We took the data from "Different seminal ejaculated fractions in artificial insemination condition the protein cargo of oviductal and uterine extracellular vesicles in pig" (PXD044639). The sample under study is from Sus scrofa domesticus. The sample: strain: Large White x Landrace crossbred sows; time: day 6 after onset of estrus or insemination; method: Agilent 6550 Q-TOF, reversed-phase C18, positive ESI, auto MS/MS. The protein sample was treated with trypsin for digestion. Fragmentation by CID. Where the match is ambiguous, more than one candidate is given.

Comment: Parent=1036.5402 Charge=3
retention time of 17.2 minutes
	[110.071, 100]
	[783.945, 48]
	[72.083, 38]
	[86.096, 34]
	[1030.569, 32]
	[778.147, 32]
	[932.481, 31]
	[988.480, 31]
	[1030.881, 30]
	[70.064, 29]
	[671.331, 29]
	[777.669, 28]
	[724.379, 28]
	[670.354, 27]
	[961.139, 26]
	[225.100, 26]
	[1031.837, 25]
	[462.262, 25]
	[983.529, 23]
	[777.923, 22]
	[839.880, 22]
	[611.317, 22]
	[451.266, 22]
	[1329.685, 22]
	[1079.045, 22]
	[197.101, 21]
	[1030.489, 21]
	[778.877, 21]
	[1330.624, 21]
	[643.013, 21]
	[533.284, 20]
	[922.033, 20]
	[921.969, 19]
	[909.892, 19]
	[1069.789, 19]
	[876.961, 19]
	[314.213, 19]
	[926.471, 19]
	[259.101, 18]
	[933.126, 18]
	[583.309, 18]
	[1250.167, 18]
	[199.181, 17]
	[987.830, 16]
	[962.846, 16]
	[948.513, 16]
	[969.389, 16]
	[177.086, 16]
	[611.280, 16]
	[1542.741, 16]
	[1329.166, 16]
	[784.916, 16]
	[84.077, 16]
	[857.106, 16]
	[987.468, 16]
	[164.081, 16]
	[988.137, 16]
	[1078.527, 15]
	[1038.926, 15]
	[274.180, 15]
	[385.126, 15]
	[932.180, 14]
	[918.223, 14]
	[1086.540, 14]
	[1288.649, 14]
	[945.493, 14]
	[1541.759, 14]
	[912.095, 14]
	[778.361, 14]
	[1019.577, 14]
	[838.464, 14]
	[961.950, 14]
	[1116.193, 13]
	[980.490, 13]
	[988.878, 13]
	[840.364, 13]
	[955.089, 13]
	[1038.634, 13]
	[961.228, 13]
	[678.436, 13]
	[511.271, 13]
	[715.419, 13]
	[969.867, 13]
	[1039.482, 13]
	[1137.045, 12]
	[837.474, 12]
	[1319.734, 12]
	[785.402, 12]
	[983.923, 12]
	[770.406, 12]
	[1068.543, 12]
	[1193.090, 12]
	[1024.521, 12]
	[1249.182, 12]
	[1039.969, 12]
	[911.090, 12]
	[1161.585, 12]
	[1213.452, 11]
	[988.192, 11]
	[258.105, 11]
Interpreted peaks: y4 (462.262) | y5 (533.284) | y6 (670.354) | y15^2 (839.880) | y20^2 (1086.540) | y24^2 (1329.166) | y26^3 (961.139) | b3 (314.213) | b4 (451.266) | b6 (724.379) | b7 (837.474) | b14^2 (783.945) | b9-H2O (1019.577) | b21-NH3^2 (1161.585) | a2 (199.181) | immonium P (70.064) | immonium V (72.083) | immonium L/I (86.096) | immonium H (110.071)
Sequence: LLSHC(+57.02)LLVTLAAHHPDDFNPSVHASLDK
ID confidence: good
PTMs: carbamidomethylation on C5
Share of listed intensity explained: 27%
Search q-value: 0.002
Measured neutral mass: 3106.599 Da
Residues the ladder does not order: C5-L6, T9-H13, P15-V22, S25-K28